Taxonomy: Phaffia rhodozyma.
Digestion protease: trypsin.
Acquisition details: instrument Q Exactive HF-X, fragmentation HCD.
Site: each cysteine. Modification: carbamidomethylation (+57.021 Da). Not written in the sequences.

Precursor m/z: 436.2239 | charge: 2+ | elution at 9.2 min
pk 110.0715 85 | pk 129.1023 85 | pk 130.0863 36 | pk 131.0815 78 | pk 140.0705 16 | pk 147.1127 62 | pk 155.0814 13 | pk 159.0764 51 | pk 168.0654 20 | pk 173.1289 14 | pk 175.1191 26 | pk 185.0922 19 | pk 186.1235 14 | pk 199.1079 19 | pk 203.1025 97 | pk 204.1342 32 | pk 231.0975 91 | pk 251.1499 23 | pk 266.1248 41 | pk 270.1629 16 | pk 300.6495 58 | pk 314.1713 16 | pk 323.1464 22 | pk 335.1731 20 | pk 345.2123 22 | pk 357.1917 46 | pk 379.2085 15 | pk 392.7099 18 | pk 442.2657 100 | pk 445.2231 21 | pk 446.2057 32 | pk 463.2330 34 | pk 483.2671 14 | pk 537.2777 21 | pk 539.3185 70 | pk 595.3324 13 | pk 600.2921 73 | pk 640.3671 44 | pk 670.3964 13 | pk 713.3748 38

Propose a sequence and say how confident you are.
SALHQMGK
Confidence in the match: probable, 90%

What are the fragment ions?
m/z 110.0715: imm(H)
m/z 129.1023: y1-H2O
m/z 130.0863: y1-NH3
m/z 131.0815: a2
m/z 147.1127: y1
m/z 159.0764: b2
m/z 186.1235: y2-H2O
m/z 204.1342: y2
m/z 251.1499: internal-LH
m/z 266.1248: internal-HQ
m/z 300.6495: y5++
m/z 335.1731: y3
m/z 357.1917: y6++
m/z 379.2085: internal-LHQ
m/z 392.7099: y7++
m/z 445.2231: y4-H2O
m/z 446.2057: y4-NH3
m/z 463.2330: y4
m/z 537.2777: b5
m/z 600.2921: y5
m/z 713.3748: y6
Probably mixed in: TETPPPTK, charge 2, m/z 435.73; its peaks: b2 231.0975, y3 345.2123, y4 442.2657, y5 539.3185, y6 640.3671